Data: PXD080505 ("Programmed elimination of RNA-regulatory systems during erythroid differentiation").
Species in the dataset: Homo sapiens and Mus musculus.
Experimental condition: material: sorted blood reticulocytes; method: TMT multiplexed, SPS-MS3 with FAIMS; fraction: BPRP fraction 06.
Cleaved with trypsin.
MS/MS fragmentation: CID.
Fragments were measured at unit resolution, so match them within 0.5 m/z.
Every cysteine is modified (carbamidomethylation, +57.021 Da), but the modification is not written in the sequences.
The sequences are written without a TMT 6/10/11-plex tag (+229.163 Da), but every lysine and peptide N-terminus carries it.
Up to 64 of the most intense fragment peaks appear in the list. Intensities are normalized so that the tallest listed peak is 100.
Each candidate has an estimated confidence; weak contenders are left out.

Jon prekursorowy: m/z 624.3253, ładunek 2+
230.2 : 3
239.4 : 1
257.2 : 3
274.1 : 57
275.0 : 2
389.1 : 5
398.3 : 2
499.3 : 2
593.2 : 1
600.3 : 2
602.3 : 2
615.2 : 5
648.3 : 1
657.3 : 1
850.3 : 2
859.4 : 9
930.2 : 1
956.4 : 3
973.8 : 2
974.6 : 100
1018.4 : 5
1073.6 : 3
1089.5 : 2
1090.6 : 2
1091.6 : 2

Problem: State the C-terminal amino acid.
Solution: Arginine, written R.

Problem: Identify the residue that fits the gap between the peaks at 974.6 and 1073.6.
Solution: A gap of 99.0 fits valine (V), residue mass 99.1.

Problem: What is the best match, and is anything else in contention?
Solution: PATTGSDDVR, 99%

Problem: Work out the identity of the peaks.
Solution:
974.6 → b8
274.1 → y2
859.4 → b7
389.1 → y3
615.2 → prec-H2O++
1073.6 → b9
257.2 → y2-NH3
956.4 → b8-H2O
398.3 → b2
499.3 → b3
600.3 → b4
657.3 → b5

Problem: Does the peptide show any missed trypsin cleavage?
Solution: Zero missed sites.

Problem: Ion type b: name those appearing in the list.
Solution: b2, b3, b4, b5, b7, b8 and b9.

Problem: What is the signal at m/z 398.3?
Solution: At m/z 398.3 the ion is b2, which denotes the first 2 residues (PA), charge 1+.